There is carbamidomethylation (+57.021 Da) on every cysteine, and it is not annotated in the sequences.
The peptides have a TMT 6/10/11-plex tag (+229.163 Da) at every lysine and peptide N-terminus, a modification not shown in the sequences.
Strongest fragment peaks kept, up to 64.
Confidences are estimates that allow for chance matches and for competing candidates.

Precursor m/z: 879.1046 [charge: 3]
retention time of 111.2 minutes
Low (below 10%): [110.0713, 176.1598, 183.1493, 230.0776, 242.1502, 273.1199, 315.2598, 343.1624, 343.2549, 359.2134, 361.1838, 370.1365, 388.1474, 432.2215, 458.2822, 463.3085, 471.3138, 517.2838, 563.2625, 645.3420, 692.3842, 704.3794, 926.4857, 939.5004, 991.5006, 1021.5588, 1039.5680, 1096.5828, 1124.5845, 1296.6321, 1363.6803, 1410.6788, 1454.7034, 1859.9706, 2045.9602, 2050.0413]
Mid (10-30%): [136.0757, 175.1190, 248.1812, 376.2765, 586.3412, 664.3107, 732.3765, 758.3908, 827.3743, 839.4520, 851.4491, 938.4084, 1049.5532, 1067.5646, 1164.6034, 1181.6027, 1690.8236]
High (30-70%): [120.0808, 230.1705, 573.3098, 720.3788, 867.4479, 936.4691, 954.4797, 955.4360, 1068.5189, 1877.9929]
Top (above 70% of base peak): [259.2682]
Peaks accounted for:
175.1190 → y1 +R
361.1838 → y3 +AD
432.2215 → y4 +A
563.2625 → y5 +M
664.3107 → y6 +T
827.3743 → y7 +Y
955.4360 → y8 +Q
1068.5189 → y9 +I
1181.6027 → y10 +L
1296.6321 → y11 +D
1410.6788 → y12 +N
359.2134 → b1 +E
458.2822 → b2 +V
573.3098 → b3 +D
720.3788 → b4 +F
867.4479 → b5 +F
954.4797 → b6 +S
1067.5646 → b7 +I
1124.5845 → b8 +G
1454.7034 → b11 +TND
273.1199 → y2-NH3
938.4084 → y8-NH3
2045.9602 → y18-NH3
936.4691 → b6-H2O
1049.5532 → b7-H2O
692.3842 → a4
839.4520 → a5
926.4857 → a6
1039.5680 → a7
230.0776 → int(ND)
242.1502 → int(IQ)
343.1624 → int(NDL)
388.1474 → int(GTND)
120.0808 → immonium F
136.0757 → immonium Y
230.1705 → cleaved tag
Proposed peptide: EVDFFSIGTNDLIQYTMAADR
Probability correct: 0.99
Precursor mass error: +3.1 ppm; Explained intensity: 62%; Bonds covered: 19 of 20; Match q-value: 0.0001; Organism: Bacillus subtilis

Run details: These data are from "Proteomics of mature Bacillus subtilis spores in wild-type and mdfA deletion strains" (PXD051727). Sample organism: Bacillus subtilis PY79. Recorded for this sample: strain: PY79; material: mature spores; extract: high pH reversed-phase peptide fraction; fraction: 5. Proteins were subjected to digestion with trypsin. Instrument = Orbitrap Fusion.